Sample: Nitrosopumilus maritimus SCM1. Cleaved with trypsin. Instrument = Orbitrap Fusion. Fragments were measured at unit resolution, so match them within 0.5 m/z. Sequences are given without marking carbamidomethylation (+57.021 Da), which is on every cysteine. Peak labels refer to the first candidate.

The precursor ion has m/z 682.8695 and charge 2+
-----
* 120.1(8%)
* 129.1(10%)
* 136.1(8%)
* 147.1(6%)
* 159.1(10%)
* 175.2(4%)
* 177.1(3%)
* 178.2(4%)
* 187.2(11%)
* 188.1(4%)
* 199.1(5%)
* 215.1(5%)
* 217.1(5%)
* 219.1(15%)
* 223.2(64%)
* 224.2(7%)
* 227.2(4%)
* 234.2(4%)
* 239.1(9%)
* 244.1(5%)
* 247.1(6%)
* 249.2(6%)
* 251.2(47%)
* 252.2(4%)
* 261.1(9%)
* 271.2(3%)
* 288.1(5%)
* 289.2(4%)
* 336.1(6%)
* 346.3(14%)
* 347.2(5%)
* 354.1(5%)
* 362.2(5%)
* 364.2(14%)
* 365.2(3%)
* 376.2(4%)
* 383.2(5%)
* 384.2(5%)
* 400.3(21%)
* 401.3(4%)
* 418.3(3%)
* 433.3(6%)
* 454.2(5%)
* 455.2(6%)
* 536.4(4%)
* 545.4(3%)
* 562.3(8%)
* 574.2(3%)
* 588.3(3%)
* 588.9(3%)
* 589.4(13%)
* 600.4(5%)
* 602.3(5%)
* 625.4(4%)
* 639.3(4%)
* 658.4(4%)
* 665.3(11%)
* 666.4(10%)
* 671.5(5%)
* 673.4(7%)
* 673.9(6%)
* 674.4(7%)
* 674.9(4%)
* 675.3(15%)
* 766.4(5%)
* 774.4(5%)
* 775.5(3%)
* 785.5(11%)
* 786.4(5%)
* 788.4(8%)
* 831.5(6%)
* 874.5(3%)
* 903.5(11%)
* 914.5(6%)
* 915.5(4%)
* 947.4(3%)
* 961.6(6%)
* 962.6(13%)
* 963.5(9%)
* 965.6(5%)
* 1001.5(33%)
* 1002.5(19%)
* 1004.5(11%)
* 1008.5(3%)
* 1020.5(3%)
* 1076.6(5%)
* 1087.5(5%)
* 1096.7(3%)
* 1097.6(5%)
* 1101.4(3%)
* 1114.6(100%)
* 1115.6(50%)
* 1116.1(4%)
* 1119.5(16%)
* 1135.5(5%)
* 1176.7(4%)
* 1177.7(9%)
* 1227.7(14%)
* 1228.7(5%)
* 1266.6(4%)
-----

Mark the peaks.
{"175.2": "y1 +R", "400.3": "y4 +PAG", "600.4": "y6 +SI", "671.5": "y7 +A", "785.5": "y8 +N", "914.5": "y9 +E", "1001.5": "y10 +S", "1114.6": "y11 +I", "1227.7": "y12 +I", "251.2": "b2 +HI", "364.2": "b3 +I", "965.6": "b9", "215.1": "y2-NH3", "1096.7": "y11-H2O", "1097.6": "y11-NH3", "346.3": "b3-H2O", "433.3": "b4-H2O", "562.3": "b5-H2O", "223.2": "a2", "365.2": "b3 isotope", "401.3": "y4 isotope", "786.4": "y8 isotope", "915.5": "y9 isotope", "1002.5": "y10 isotope", "1115.6": "y11 isotope", "1228.7": "y12 isotope"}

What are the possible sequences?
HIISENASIPAGR [99%]

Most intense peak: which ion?
m/z 1114.6 is y11: the last 11 residues (ISENASIPAGR), charge 1+.

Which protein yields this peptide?
Transcriptional regulator protein-like protein (Nmar_1338, A9A2J5), residues 167 to 179.